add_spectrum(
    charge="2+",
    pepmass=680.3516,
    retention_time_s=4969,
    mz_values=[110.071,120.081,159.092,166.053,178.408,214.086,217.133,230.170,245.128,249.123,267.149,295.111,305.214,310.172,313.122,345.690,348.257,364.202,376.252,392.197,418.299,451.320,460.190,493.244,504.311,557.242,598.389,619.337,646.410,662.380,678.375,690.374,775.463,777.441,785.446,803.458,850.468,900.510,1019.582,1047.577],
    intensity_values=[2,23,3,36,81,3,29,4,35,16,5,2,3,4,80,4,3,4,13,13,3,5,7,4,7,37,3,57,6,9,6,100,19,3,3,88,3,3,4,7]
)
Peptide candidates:
1. (+304.21)-AQDALPFFM(+15.99), 0.99
Monoisotopic mass: 1358.6865 Da; Source protein: Cytoskeleton-associated protein 5 (CKAP5, Q14008); Protein positions: 1038-1046; Residues the ladder does not order: none
Assigned peaks: Imm-F = 120.081, y1 = 166.053, int. PF-28 = 217.133, int. PF = 245.128, y2-64 = 249.123, y2-18 = 295.111, tag ion = 305.214, y2 = 313.122, a1 = 348.257, b1 = 376.252, int. PFF = 392.197, y3 = 460.190, y4-64 = 493.244, b2 = 504.311, y4 = 557.242, b3 = 619.337, a4 = 662.380, b4 = 690.374, a5 = 775.463, b5-18 = 785.446, b5 = 803.458, b6 = 900.510, a7 = 1019.582, b7 = 1047.577

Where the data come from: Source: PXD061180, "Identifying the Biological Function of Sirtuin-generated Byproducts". Material from Homo sapiens was analysed. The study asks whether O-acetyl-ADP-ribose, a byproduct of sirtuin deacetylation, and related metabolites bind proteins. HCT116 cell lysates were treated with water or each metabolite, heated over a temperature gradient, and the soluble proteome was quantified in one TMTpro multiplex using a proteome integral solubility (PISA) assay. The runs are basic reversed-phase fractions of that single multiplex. Sample details: strain: HCT116; material: cell lysate; extract: soluble fraction after 48-58 °C heat gradient; multiplexed treatments: water control, O-acetyl-ADP-ribose, ADP-ribose, nicotinamide, NAD, AMP (1 mM each). Digestion: trypsin. Which instrument and fragmentation? Orbitrap Fusion Lumos and HCD.